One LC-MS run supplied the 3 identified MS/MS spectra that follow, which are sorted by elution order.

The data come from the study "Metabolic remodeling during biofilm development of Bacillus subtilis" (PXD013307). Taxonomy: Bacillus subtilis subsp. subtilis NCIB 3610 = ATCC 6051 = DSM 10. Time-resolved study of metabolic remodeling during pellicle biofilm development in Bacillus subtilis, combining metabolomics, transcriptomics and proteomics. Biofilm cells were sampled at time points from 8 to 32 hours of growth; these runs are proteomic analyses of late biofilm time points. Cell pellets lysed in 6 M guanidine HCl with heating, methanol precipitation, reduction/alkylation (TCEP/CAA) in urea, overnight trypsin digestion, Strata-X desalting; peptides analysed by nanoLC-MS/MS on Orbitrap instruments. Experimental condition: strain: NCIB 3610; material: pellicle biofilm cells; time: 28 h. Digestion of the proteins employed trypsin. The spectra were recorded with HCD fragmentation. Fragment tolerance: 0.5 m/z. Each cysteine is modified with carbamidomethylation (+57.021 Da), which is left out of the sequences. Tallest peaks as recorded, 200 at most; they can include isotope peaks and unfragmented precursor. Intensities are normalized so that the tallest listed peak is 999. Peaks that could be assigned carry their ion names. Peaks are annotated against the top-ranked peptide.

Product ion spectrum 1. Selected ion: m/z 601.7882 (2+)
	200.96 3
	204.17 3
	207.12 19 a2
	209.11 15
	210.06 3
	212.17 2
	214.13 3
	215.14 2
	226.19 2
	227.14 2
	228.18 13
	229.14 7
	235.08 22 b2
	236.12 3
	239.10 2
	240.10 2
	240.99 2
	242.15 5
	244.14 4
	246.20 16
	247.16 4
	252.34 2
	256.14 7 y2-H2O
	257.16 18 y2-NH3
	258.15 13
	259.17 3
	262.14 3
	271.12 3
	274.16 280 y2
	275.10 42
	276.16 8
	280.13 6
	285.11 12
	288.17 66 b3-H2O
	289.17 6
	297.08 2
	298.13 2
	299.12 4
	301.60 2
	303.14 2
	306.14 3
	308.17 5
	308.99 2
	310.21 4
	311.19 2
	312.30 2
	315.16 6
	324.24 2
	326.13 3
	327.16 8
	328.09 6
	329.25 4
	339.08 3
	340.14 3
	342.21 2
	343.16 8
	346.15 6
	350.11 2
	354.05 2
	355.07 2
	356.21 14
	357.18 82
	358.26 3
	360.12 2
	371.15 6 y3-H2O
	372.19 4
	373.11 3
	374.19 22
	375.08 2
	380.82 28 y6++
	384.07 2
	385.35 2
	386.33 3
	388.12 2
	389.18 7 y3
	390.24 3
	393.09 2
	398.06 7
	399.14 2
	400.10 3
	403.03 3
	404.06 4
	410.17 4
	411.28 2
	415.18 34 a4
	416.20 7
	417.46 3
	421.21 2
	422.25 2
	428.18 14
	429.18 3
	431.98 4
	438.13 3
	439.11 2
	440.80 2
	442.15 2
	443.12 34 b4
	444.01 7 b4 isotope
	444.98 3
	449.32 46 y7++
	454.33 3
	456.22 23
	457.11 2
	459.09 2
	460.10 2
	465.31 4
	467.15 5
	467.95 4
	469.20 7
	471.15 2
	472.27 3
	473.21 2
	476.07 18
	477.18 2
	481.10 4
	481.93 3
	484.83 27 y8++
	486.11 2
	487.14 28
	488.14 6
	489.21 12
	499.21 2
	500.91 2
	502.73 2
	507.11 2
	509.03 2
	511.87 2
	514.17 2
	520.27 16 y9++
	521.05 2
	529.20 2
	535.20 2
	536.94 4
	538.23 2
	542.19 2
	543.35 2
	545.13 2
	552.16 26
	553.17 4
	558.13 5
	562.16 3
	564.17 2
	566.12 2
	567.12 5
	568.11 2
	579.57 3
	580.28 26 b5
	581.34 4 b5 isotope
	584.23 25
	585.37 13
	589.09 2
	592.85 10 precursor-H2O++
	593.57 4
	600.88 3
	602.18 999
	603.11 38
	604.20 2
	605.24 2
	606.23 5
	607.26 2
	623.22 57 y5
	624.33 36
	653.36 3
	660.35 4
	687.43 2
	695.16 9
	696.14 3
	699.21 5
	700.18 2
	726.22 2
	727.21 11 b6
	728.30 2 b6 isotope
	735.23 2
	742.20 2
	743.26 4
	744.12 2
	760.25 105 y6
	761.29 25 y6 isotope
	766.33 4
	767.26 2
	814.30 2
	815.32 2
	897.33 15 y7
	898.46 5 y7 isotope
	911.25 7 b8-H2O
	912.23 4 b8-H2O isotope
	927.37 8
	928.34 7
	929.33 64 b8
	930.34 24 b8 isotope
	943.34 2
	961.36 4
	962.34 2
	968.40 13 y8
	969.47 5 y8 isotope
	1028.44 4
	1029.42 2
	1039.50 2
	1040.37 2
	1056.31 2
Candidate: YAAHHFSDVR
Probability: 99%
Modifications: none | Chemical formula: C54H75N17O15 | Precursor mass error: -0.8 ppm | Matched intensity: 34%

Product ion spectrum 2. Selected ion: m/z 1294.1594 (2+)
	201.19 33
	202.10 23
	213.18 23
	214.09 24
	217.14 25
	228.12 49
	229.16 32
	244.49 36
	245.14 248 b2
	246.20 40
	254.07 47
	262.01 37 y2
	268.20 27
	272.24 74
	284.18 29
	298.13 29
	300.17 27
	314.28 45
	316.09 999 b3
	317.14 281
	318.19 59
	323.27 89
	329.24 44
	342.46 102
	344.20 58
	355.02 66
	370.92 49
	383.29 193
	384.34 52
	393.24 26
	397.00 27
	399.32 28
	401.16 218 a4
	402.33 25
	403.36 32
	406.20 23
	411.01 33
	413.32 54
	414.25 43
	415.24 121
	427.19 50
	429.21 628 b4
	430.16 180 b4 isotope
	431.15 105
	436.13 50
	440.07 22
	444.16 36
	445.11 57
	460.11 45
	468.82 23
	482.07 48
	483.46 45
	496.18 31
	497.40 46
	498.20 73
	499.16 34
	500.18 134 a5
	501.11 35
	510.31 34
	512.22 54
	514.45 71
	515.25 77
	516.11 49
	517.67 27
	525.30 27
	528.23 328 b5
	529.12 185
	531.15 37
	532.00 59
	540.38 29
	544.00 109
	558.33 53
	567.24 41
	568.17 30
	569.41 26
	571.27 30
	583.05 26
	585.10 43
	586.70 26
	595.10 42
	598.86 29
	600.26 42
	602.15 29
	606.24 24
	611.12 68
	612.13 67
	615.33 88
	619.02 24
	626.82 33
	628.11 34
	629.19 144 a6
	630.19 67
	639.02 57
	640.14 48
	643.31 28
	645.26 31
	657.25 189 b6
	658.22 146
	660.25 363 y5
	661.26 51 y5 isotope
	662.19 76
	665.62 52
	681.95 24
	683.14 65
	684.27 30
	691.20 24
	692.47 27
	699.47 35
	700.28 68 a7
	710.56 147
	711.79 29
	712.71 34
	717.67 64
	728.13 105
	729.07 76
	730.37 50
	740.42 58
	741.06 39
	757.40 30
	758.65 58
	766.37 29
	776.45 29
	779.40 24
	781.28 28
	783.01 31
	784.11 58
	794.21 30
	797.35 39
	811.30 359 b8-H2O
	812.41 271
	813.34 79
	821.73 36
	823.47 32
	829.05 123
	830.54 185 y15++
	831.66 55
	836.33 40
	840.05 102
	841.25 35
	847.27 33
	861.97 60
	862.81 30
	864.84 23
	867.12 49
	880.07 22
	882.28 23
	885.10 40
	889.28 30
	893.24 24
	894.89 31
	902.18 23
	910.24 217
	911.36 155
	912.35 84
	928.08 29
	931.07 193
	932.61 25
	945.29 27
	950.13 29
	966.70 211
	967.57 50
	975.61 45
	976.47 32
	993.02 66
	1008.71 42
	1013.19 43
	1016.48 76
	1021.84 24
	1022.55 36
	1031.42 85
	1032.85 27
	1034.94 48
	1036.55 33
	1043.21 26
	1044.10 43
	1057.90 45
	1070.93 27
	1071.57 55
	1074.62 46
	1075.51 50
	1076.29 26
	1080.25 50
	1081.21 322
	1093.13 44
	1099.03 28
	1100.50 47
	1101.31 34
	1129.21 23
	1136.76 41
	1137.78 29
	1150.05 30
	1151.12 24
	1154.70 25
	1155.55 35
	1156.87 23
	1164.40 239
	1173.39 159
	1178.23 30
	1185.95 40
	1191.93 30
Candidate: DEAIVEATVKPVDASSLSDRIEDK
Probability: 99%
Modifications: none | Chemical formula: C109H183N29O43 | Precursor mass error: +0.7 ppm | Matched intensity: 29%

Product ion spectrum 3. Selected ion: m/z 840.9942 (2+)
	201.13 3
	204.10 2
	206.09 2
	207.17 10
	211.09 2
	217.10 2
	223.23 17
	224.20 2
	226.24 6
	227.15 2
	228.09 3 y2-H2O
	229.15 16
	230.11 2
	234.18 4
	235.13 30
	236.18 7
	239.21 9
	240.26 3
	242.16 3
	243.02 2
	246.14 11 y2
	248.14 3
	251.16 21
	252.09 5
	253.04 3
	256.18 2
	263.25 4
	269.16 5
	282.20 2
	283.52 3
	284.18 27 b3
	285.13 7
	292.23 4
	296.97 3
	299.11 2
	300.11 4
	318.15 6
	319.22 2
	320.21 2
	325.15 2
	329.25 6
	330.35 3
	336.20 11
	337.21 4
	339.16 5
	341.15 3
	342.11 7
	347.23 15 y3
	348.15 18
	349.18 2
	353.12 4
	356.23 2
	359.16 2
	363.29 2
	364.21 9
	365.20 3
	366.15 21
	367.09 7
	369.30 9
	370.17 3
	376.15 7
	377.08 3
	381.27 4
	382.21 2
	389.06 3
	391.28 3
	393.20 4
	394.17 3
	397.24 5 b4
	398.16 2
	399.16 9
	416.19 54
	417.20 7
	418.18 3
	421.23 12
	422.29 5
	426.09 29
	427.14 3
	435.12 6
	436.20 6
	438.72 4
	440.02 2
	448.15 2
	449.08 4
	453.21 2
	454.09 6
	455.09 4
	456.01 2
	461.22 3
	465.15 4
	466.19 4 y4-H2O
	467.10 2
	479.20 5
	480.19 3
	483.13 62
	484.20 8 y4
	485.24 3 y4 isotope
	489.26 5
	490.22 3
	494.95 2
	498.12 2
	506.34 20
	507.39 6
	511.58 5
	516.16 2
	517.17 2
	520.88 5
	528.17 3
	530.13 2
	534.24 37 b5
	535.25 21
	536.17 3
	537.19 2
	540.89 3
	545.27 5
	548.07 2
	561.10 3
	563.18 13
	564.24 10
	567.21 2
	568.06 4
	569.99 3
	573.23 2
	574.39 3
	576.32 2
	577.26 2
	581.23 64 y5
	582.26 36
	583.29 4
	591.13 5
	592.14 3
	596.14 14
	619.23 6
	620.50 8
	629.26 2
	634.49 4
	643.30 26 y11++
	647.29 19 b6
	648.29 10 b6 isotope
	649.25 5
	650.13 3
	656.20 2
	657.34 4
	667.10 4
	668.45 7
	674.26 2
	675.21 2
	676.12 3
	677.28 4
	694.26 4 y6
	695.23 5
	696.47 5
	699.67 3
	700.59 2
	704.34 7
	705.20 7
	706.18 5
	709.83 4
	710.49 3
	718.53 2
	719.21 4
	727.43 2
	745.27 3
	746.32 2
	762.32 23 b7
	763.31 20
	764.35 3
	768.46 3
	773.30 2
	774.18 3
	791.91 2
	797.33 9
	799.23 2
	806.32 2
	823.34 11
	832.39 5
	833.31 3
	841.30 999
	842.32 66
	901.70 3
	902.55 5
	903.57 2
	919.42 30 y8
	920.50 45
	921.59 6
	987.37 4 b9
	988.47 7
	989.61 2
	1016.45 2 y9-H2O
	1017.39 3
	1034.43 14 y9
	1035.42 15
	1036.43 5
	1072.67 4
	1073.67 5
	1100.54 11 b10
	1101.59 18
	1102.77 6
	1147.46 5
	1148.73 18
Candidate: LGLIHIDPQIPHTVK
Probability: 99%
Modifications: none | Chemical formula: C78H129N21O20 | Precursor mass error: +0.9 ppm | Matched intensity: 13%